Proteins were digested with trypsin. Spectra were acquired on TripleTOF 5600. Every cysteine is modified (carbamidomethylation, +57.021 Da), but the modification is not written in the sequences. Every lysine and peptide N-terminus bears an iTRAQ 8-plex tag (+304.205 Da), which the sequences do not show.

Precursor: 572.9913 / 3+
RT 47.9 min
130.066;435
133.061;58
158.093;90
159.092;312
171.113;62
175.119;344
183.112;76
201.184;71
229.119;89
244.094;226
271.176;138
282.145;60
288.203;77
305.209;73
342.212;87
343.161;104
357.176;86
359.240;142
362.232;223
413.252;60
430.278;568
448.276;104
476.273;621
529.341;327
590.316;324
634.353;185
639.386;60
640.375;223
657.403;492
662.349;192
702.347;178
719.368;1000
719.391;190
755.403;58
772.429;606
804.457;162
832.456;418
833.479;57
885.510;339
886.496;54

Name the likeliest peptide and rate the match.
GNWGLLDQVAALR
Reliability: confident, 99%

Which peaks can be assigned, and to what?
y1 +R = 175.119; y2 +L = 288.203; y3 +A = 359.240; y4 +A = 430.278; y5 +V = 529.341; y6 +Q = 657.403; y7 +D = 772.429; y8 +L = 885.510; b1 +G = 362.232; b2 +N = 476.273; b3 +W = 662.349; b4 +G = 719.368; b5 +L = 832.456; y1-NH3 = 158.093; y2-NH3 = 271.176; y3-NH3 = 342.212; y4-NH3 = 413.252; y6-NH3 = 640.375; y7-NH3 = 755.403; b4-NH3 = 702.347; a2 = 448.276; a3 = 634.353; a5 = 804.457; int. GL = 171.113; int. DQ = 244.094; int. DQV = 343.161; int. LDQ = 357.176; immonium W = 159.092; tag ion = 305.209